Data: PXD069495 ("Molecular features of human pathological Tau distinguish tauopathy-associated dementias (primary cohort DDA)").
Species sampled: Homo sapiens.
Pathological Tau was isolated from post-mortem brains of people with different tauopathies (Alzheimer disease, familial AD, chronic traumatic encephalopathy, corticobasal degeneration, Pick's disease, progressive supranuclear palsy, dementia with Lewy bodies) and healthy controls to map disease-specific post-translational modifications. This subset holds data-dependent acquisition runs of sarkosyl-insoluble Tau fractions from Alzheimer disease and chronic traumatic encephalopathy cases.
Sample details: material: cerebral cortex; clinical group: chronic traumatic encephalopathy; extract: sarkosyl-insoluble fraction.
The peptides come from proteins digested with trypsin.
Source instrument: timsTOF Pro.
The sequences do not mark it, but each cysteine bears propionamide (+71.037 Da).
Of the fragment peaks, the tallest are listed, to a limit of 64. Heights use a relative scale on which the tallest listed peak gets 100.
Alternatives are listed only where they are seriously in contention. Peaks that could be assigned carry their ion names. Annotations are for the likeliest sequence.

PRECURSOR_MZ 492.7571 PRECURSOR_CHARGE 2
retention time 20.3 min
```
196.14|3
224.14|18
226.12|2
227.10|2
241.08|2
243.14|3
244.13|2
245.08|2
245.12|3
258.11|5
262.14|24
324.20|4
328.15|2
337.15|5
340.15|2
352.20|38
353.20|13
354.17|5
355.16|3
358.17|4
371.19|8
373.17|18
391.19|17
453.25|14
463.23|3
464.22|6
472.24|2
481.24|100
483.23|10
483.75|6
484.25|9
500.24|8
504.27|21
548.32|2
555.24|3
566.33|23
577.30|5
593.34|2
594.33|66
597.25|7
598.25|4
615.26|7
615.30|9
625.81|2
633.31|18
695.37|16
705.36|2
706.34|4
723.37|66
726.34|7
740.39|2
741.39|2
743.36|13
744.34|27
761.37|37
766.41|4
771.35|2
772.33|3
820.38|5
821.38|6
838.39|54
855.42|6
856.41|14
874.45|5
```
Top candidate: none found
Neutral mass: 983.500 Da